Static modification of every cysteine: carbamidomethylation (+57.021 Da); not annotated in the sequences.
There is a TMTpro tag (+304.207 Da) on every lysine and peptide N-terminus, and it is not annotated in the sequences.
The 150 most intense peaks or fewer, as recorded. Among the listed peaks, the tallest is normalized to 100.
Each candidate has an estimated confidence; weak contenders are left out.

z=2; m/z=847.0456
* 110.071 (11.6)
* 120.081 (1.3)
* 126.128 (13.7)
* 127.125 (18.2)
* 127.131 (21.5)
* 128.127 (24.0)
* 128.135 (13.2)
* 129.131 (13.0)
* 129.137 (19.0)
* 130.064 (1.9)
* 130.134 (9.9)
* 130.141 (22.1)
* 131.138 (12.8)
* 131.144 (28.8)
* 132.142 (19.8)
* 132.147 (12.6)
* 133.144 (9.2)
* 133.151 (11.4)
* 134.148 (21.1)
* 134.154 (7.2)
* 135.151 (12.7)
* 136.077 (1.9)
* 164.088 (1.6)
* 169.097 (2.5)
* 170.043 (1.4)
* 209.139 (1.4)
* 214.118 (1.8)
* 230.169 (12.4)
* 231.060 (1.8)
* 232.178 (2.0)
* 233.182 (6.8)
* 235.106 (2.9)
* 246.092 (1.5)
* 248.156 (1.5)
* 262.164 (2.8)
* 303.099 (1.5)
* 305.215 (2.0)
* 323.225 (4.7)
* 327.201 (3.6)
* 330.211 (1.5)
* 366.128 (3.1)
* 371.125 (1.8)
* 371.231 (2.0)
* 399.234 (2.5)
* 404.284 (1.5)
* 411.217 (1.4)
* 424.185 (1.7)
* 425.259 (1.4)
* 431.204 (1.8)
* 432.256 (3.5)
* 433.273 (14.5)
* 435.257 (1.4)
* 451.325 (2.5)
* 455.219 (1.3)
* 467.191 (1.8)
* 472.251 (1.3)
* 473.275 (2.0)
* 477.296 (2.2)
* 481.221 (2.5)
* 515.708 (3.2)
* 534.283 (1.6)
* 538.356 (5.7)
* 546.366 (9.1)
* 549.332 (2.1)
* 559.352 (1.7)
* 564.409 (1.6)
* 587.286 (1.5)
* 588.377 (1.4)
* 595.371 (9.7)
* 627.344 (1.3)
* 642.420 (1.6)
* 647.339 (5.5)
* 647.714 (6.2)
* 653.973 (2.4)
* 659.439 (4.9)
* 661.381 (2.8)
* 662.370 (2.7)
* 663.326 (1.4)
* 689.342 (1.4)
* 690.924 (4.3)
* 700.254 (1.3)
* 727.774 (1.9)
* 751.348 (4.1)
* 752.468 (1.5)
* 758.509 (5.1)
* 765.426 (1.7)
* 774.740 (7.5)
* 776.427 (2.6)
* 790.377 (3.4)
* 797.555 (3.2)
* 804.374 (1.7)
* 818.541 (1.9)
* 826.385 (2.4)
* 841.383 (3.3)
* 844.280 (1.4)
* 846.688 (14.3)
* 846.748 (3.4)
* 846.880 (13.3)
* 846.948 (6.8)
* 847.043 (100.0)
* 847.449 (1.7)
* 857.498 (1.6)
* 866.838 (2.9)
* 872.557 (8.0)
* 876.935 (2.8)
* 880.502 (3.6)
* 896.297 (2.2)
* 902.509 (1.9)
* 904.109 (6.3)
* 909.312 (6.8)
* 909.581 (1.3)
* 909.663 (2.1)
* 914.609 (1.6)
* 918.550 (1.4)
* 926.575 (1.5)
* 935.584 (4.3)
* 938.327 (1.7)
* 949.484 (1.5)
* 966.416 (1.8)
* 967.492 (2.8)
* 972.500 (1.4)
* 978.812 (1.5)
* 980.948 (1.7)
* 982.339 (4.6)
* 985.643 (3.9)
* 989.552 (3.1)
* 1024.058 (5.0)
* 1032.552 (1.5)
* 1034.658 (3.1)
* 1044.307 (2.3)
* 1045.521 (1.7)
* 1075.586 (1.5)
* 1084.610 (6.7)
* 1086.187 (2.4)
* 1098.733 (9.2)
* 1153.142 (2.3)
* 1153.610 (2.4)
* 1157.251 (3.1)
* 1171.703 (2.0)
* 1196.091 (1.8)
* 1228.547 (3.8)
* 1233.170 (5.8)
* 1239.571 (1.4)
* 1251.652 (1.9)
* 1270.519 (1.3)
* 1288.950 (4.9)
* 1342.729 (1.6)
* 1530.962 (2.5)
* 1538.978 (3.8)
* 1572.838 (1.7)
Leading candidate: QIIVNLLGSK (high)
Modifications: only the fixed ones
Monoisotopic mass: 1692.0795 Da
Precursor mass error: -1.7 ppm
Bond coverage: 9 of 9
Residues whose order the peaks leave open: none
Marked peaks:
451.325 y1
538.356 y2
595.371 y3
935.584 y6
1034.658 y7
433.273 b1
546.366 b2
659.439 b3
758.509 b4
872.557 b5
985.643 b6
1098.733 b7
918.550 y6-NH3
642.420 b3-NH3
371.231 LLGS internal
305.215 whole tag
126.128 tag reporter
127.125 tag reporter
127.131 tag reporter
128.127 tag reporter
128.135 tag reporter
129.131 tag reporter
129.137 tag reporter
130.134 tag reporter
130.141 tag reporter
131.138 tag reporter
131.144 tag reporter
132.142 tag reporter
132.147 tag reporter
133.144 tag reporter
133.151 tag reporter
134.148 tag reporter
134.154 tag reporter
135.151 tag reporter

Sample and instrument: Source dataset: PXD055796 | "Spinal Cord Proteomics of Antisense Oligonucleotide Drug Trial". Sample: Homo sapiens. Proteins were cut into peptides with trypsin. Spectra from Orbitrap Astral, fragmentation method HCD.